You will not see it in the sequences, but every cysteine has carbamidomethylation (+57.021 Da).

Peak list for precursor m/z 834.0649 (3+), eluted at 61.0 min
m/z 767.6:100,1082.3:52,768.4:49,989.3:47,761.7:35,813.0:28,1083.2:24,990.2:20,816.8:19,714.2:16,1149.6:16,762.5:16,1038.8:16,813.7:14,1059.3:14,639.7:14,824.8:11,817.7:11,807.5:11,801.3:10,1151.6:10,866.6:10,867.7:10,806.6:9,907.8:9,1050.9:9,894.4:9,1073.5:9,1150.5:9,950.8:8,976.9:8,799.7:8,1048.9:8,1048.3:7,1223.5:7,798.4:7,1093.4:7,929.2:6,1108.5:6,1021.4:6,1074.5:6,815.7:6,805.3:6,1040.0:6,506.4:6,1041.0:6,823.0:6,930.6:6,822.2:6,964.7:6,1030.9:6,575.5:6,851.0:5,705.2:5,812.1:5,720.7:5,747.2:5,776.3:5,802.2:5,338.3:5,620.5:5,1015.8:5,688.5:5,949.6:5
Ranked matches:
1) SLHSVYNFCDKPWVFAQM[Oxidation]VR: confident
PTMs: oxidation on M18
Chemical formula: C114H166N30O30S2
Precursor error: -4.0 ppm
Explained intensity: 45%
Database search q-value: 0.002
Protein match: Synapsin-1 (Syn1, O88935)
Residues: 215-234
Observed mass: 2499.173 Da
Termini: one end was not made by the enzyme
Explained peaks:
* 767.6 = y6
* 1082.3 = y17++
* 989.3 = y15++
* 761.7 = y18-H2O+++
* 1149.6 = y9
* 1038.8 = y16++
* 639.7 = y10++
* 801.3 = b7
* 866.6 = y7
* 907.8 = y14++
* 1150.5 = y9 13C
* 976.9 = b16++
* 1223.5 = b10
* 1108.5 = b9
* 506.4 = b5-H2O
* 930.6 = b8-H2O
* 575.5 = y9++
* 802.2 = b7 13C
* 338.3 = b3
* 620.5 = y5

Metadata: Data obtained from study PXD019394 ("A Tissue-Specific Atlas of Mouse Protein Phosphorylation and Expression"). The sample is from Mus musculus. Conditions of this sample: run type: fraction series; material: brain; extract: whole proteome, in-gel tryptic digest; fraction: 6. Proteolysis: trypsin. Setup: LTQ Orbitrap, CID. Fragment m/z values are accurate only to about 0.5.